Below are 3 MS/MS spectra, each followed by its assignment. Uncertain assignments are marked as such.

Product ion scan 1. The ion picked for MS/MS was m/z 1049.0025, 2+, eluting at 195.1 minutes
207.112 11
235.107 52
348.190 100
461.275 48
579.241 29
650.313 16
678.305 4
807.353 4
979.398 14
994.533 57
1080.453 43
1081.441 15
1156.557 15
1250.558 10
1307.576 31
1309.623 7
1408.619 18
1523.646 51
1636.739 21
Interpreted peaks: a2 (207.112) | b2 (235.107) | b3 (348.190) | b4 (461.275) | y5 (579.241) | y6 (678.305) | y7 (807.353) | y9 (979.398) | y10 (1080.453) | y12 (1250.558) | y13 (1307.576) | y14 (1408.619) | y15 (1523.646) | y16 (1636.739)
Top candidate: SFILIDTGGITGDEVGMDEK 99%
Modified residues: none
Calculated mass: 2095.9984 Da
Organism: Pseudomonas putida
Neutral mass: 2095.990 Da

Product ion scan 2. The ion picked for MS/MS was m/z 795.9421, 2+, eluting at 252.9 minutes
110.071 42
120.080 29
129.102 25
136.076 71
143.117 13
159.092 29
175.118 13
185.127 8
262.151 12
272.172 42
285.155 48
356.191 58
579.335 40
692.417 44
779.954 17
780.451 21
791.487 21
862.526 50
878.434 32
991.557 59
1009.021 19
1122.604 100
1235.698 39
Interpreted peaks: H immonium (110.071) | a2 (143.117) | y1 (175.118) | AL internal (185.127) | y2 (272.172) | b3 (285.155) | b4 (356.191) | y5 (579.335) | y6 (692.417) | y7 (791.487) | y8 (862.526) | y9 (991.557) | y10 (1122.604) | y11 (1235.698)
Top candidate: GINALMEAVLGHLPR 50%; alternatively GINALMEAVLGHIPR 50%
The I/L forms fit the peaks equally well.
Neutral mass: 1589.870 Da

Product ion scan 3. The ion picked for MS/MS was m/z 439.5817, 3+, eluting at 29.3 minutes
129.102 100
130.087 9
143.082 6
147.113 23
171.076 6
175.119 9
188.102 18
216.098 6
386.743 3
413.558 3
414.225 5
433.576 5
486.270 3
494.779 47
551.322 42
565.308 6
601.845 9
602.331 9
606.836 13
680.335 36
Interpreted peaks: y1-H2O (129.102) | y1-NH3 (130.087) | y1 (147.113) | a2 (188.102) | b2 (216.098) | y6++ (386.743) | prec-H2O+++ (433.576) | y8-NH3++ (486.270) | y8++ (494.779) | y9++ (551.322) | y10++ (601.845)
Top candidate: NTLTDRQVNKK 99%
Modified residues: none
Calculated mass: 1315.7208 Da
Organism: Pseudomonas putida
Neutral mass: 1315.723 Da

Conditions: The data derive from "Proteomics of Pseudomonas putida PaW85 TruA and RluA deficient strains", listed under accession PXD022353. Sample source (organism): Pseudomonas putida KT2440. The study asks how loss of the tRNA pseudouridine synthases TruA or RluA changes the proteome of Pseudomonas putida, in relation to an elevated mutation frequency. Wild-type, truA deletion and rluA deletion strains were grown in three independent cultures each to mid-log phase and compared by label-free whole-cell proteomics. The protein sample was treated with trypsin for digestion. Spectra from LTQ Orbitrap XL.